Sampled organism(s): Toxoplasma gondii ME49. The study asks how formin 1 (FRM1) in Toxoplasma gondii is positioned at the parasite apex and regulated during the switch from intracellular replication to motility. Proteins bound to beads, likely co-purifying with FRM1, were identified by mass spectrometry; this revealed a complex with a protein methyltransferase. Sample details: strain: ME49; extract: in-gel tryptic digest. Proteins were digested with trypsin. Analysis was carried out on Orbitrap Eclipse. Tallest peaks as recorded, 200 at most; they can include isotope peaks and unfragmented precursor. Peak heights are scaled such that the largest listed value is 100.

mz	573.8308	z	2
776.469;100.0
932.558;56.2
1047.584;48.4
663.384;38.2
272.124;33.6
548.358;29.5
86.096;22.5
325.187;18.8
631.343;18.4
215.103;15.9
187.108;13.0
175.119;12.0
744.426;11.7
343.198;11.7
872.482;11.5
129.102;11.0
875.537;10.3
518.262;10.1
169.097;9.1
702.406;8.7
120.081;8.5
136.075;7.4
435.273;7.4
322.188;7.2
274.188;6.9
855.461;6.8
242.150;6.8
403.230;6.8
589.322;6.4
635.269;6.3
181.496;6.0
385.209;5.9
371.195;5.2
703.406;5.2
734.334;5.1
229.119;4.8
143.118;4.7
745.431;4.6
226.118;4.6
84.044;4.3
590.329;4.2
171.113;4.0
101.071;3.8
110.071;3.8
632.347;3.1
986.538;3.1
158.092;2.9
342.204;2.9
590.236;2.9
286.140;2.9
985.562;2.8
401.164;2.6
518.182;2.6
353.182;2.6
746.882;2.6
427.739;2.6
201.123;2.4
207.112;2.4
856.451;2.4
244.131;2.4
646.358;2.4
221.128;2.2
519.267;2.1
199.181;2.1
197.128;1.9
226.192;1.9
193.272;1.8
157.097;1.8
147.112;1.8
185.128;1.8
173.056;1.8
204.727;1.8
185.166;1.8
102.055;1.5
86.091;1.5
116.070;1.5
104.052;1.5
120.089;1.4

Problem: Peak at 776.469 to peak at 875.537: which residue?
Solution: A residue mass of 99.068, that of valine (V), matches the observed gap of 99.068.

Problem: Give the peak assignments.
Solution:
175.119  y(1)
322.188  y(2)
435.273  y(3)
548.358  y(4)
663.384  y(5)
776.469  y(6)
875.537  y(7)
932.558  y(8)
1047.584  y(9)
215.103  b(2)
272.124  b(3)
371.195  b(4)
158.092  y(1)-NH3
646.358  y(5)-NH3
353.182  b(4)-H2O
187.108  a(2)
244.131  a(3)
343.198  a(4)
129.102  GV-CO internal
157.097  GV internal
173.056  DG internal
201.123  LD-CO internal
229.119  LD internal
342.204  LDL internal
385.209  DGVL internal
86.096  imm. L/I
120.081  imm. F

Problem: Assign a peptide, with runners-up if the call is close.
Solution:
1. VDGVLDLLFR, confident

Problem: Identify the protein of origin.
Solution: Exportin-5 C-terminal domain-containing protein (TGME49_288460, S8EWQ2), residues 901 to 910.

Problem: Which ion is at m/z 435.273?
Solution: The signal at m/z 435.273 corresponds to y(3), namely the last 3 residues (LFR), charge 1+.

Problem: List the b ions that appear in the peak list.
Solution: b2, b3 and b4.